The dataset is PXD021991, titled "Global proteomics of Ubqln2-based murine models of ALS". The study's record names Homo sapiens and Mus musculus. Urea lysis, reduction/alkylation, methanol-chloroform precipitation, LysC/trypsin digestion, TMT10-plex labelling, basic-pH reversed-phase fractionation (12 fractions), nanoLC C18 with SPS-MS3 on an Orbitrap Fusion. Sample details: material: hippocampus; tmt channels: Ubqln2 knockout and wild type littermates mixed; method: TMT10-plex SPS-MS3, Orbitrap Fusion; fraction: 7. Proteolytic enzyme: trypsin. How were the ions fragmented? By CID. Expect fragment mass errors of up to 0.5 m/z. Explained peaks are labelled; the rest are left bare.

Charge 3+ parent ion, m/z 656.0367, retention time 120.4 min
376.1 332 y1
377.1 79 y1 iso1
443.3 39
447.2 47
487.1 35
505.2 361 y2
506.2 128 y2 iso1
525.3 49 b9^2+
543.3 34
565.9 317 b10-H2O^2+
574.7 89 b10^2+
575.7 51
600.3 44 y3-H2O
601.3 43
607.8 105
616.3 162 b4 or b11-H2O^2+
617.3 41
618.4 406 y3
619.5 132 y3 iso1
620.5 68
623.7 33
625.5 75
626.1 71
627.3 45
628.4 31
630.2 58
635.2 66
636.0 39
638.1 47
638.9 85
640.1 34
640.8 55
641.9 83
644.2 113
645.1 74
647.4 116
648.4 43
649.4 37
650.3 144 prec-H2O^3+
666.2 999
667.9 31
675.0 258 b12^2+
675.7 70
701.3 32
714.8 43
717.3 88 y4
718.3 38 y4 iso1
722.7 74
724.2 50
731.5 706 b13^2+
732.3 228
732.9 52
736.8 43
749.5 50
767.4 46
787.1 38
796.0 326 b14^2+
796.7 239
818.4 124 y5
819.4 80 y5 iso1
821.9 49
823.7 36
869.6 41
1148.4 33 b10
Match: (+229.16)-TAVDMSGGTVTVLEK(+229.16), 0.99
Mods: a TMT 6/10/11-plex tag on the N-terminus and a TMT 6/10/11-plex tag on K15 | Calculated mass: 1965.0858 Da | Precursor error: +1.2 ppm | Matched intensity: 51% | Measured neutral mass: 1965.088 Da | Order not fixed by the main ion series: T1-T9